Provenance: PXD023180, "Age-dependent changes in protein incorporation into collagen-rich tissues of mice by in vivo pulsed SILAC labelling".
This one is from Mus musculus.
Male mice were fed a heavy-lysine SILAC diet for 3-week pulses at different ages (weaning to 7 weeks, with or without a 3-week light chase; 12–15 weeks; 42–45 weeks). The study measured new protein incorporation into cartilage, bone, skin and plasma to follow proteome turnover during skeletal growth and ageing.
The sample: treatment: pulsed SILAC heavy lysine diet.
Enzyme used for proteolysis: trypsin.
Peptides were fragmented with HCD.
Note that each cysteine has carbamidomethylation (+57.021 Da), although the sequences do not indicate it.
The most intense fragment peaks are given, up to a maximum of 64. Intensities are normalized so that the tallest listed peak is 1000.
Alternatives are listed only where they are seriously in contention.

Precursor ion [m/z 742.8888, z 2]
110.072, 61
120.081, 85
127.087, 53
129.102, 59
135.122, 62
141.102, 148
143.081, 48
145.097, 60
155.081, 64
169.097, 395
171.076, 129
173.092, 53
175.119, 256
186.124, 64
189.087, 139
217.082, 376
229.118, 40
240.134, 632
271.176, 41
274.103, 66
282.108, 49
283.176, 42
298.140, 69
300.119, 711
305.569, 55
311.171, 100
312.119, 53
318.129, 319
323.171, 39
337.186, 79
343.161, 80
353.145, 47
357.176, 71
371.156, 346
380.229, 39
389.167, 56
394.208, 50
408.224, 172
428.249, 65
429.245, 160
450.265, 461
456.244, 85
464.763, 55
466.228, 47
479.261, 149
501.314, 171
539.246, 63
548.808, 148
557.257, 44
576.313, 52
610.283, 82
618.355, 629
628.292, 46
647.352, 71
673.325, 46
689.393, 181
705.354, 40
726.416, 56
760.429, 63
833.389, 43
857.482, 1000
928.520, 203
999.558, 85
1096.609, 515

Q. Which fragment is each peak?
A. 450.27: y(4); 618.36: y(6); 689.39: y(7); 760.43: y(8); 857.48: y(9); 429.25: y(9)^2; 928.52: y(10); 464.76: y(10)^2; 999.56: y(11); 1096.61: y(12); 548.81: y(12)^2; 217.08: b(2); 318.13: b(3); 389.17: b(4); 557.26: b(6); 628.29: b(7); 135.12: y(1)-18; 300.12: b(3)-18; 371.16: b(4)-18; 539.25: b(6)-18; 610.28: b(7)-18; 189.09: a(2); 141.10: int(AP-28); 143.08: int(AA); 145.10: int(TA-28); 155.08: int(TA-18); 169.10: int(AP); 173.09: int(TA); 240.13: int(APA); 298.14: int(PAE); 311.17: int(APAA); 337.19: int(PAAP); 408.22: int(PAAPA); 466.23: int(PAPAE); 479.26: int(PAAPAA)

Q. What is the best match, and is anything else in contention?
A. {"SETAPAAPAAPAPAEK(+6.02)": "very high"}

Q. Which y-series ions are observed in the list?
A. y4, y6, y7, y8, y9, y10, y11 and y12.

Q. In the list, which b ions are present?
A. b2, b3, b4, b6 and b7.